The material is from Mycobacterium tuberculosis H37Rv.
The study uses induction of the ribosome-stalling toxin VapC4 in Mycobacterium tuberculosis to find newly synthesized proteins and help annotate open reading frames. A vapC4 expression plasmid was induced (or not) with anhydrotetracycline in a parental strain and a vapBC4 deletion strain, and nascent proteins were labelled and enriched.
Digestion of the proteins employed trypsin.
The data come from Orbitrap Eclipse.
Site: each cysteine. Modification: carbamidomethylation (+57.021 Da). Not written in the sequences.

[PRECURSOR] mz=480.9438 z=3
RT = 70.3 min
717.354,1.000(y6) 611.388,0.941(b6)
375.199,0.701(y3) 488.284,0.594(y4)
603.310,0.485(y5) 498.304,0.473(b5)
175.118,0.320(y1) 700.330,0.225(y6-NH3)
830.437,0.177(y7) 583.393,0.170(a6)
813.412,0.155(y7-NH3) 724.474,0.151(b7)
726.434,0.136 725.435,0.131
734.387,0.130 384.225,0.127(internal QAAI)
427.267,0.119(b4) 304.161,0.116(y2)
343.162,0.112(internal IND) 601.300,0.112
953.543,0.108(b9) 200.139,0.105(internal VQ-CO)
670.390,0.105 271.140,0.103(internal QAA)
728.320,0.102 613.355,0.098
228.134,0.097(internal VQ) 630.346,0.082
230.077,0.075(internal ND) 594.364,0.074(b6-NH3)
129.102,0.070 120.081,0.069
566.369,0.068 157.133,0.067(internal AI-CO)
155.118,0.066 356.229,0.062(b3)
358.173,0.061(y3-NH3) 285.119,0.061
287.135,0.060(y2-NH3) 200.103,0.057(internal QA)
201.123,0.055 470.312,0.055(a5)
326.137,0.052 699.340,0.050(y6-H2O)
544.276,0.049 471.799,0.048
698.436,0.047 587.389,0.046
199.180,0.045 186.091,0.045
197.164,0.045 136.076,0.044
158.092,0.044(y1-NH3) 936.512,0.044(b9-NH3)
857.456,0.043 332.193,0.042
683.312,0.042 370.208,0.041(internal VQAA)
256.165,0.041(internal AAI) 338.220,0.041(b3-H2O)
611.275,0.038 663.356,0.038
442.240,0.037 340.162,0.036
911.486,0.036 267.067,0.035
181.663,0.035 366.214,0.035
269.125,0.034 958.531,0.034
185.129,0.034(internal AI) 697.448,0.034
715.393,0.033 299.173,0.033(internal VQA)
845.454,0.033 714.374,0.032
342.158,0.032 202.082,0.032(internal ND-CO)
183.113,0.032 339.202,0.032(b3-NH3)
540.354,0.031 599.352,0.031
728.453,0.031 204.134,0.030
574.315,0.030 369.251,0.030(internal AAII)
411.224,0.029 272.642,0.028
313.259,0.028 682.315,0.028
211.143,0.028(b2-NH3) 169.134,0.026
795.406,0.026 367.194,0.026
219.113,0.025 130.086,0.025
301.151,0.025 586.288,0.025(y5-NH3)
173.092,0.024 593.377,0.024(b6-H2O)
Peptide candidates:
* KVQAAIINDLAER, probability 99%
Elemental formula: C62H109N19O20 | Monoisotopic mass: 1439.8096 Da | Precursor error: -0.0 ppm | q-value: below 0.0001